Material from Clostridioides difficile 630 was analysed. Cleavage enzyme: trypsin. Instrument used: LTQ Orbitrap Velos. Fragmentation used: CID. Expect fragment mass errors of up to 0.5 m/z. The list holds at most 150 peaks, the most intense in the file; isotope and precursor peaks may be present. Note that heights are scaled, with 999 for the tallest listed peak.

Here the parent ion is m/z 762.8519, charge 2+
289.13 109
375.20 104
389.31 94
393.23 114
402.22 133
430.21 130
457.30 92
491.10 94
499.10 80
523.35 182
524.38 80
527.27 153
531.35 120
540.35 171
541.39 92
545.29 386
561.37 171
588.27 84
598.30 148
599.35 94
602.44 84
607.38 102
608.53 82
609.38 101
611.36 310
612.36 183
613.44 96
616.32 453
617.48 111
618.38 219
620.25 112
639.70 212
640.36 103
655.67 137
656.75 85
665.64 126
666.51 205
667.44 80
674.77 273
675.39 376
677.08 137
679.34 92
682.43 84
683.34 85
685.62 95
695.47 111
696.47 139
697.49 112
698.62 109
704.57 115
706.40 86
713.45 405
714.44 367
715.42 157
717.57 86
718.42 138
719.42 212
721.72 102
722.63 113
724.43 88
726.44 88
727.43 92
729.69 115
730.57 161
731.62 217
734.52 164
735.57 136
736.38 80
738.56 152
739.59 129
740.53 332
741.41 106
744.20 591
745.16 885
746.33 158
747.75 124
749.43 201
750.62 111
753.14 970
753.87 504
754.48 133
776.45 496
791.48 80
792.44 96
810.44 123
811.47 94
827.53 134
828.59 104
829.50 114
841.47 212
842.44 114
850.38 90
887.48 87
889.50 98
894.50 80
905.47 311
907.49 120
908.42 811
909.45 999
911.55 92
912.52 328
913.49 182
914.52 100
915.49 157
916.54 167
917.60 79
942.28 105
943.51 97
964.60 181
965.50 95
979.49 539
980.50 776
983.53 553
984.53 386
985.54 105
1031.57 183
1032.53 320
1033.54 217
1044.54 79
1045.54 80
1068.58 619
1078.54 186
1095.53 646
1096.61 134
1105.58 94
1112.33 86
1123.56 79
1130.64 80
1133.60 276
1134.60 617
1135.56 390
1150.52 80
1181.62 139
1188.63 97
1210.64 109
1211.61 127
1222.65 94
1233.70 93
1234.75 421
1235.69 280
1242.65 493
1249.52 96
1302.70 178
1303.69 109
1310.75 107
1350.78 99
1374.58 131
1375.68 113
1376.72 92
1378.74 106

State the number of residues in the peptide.
Number of residues: 14.

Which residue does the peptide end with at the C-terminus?
Lysine, symbol K.

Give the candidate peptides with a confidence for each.
GPQFDAFSNGEVEK
Reliability: very strong, 99%

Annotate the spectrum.
- y3, 375.20
- a4, 402.22
- b4, 430.21
- b5-18, 527.27
- b5, 545.29
- y5, 561.37
- a6, 588.27
- b6-18, 598.30
- b6, 616.32
- b6 isotope, 617.48
- y6, 675.39
- precursor-18^2, 753.87
- b8, 850.38
- y8, 909.45
- y9, 980.50
- y10-17, 1078.54
- y10, 1095.53
- y10 isotope, 1096.61
- b11, 1150.52
- y11, 1242.65
- b12, 1249.52

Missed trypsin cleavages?
The peptide contains none.

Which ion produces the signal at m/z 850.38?
The ion b8 accounts for m/z 850.38: the first 8 residues (GPQFDAFS), charge 1+.

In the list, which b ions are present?
b4, b5, b6, b8, b11 and b12.